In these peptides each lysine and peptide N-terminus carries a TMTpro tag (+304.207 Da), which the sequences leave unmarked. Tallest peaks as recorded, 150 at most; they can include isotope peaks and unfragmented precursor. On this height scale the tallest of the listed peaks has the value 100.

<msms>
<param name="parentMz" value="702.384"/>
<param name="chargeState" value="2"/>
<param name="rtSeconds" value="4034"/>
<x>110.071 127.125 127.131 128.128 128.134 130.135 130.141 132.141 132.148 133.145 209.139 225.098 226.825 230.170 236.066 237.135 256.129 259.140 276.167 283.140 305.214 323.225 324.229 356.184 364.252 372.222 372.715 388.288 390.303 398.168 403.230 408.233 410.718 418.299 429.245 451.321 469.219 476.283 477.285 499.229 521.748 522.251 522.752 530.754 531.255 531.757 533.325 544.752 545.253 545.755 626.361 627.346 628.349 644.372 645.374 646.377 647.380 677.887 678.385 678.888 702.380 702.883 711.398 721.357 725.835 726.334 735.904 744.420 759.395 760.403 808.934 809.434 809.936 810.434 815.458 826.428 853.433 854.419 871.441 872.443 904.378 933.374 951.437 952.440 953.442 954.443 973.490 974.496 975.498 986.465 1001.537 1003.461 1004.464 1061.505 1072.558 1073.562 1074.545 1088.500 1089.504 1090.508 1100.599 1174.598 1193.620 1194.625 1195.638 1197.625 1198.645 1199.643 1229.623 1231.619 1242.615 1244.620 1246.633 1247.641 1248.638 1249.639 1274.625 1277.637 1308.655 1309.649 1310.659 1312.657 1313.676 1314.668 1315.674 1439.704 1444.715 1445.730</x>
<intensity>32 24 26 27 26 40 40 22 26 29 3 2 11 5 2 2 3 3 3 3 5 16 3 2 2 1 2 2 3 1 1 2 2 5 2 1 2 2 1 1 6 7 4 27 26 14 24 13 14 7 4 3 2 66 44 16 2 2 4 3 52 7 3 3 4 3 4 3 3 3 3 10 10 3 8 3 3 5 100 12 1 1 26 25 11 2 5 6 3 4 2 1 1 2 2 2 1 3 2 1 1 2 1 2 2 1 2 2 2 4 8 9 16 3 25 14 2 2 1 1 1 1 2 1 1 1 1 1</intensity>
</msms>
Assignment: IDPNAWVER (prob. 0.95)
PTMs: only the fixed ones | Elemental formula: C57[13C]7H99N15[15N]2O18 | Calculated monoisotopic mass: 1402.7530 Da | Intensity explained: 44% | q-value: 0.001 | From protein: Beta-galactosidase (lacZ, P00722) | Protein's organism: Escherichia coli | Neutral mass: 1402.753 Da
Annotated peaks:
127.125,reporter ion
127.131,reporter ion
128.128,reporter ion
128.134,reporter ion
130.135,reporter ion
130.141,reporter ion
132.141,reporter ion
132.148,reporter ion
133.145,reporter ion
283.140,internal PNA
305.214,whole tag
390.303,a1
398.168,internal DPNA
403.230,y3
418.299,b1
469.219,internal PNAW
533.325,b2
702.380,parent(2+)
702.883,parent(2+) M+1
744.420,b4
815.458,b5
853.433,y7-18
854.419,y7-17
871.441,y7
872.443,y7 M+1
986.465,y8
1001.537,b6
1100.599,b7

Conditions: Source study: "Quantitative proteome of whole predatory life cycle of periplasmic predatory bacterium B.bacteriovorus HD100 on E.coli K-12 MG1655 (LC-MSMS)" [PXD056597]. The sample analysed here came from Bdellovibrio bacteriovorus HD100. Sample details: strain: HD100 and K-12 MG1655; material: cell pellet; genotype: wild type; medium: Ca/HEPES buffer. The protein sample was treated with trypsin for digestion. The measurements were made on Orbitrap Fusion Lumos.